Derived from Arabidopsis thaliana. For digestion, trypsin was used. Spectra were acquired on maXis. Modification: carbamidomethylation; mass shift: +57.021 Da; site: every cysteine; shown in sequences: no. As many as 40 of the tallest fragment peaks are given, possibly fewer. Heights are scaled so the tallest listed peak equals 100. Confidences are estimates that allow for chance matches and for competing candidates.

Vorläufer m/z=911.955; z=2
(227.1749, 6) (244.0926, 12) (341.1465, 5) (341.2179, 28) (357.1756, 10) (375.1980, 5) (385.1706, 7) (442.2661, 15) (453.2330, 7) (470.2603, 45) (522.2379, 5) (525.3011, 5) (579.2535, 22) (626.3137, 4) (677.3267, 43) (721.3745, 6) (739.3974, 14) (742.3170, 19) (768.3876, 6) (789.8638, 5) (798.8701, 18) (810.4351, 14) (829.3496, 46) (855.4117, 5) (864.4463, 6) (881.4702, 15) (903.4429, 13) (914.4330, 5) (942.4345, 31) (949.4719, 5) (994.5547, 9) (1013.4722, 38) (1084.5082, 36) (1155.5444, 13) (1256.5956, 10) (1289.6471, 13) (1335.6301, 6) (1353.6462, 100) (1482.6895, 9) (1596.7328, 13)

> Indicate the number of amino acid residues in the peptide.
Length: 17 residues.

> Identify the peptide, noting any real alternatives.
IINEPTAAALSYGM(ox)NNK (prob. 99%)

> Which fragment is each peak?
1353.6462 (y13); 829.3496 (y7); 470.2603 (b4); 677.3267 (y13++); 1013.4722 (y9); 1084.5082 (y10); 942.4345 (y8); 341.2179 (b3); 579.2535 (y5); 742.3170 (y6); 798.8701 (y15++); 442.2661 (a4); 881.4702 (b9); 739.3974 (b7); 810.4351 (b8); 1289.6471 (y13-CH4SO); 1155.5444 (y11); 903.4429 (p-NH3++); 1596.7328 (y15); 244.0926 (int. NE); 1256.5956 (y12); 357.1756 (int. INE); 994.5547 (b10); 1482.6895 (y14); 453.2330 (b4-NH3); 1335.6301 (y13-H2O); 227.1749 (b2); 864.4463 (b9-NH3); 949.4719 (y9-CH4SO); 789.8638 (y15-H2O++); 522.2379 (y4); 375.1980 (y3); 855.4117 (y16++); 525.3011 (int. PTAAAL); 341.1465 (int. NEP)

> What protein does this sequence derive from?
Heat shock 70 kDa protein 9, mitochondrial (HSP70-9, Q8GUM2), residues 218 to 234; the same sequence is also encoded elsewhere (other genes: 1).

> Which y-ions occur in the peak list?
y3, y4, y5, y6, y7, y8, y9, y10, y11, y12, y13, y14, y15 and y16.

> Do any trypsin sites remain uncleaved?
There are none.

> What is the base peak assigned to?
The ion y13 gives the peak at m/z 1353.6462; it corresponds to the last 13 residues (PTAAALSYGMNNK), charge 1+.